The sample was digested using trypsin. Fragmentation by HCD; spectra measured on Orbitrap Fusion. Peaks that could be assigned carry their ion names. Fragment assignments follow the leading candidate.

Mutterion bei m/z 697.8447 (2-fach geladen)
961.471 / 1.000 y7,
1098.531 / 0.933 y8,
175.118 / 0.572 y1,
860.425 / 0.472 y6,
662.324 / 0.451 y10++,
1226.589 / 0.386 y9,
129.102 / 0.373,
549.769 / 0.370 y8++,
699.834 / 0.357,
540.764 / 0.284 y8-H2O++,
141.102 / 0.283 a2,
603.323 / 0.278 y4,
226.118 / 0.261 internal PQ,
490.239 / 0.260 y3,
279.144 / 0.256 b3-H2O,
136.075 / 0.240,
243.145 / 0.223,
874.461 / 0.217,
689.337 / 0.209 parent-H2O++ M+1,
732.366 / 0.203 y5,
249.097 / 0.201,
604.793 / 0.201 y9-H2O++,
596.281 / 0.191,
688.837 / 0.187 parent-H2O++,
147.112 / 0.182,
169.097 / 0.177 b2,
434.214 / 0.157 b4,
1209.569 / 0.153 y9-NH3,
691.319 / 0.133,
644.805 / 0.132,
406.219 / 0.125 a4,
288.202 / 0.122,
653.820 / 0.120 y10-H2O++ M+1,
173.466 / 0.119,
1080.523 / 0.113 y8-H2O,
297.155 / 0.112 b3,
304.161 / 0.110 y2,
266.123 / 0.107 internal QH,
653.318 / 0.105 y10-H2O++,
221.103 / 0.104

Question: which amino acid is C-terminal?
It is arginine (R).

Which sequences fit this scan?
APQHTQEIWER
Certainty: very high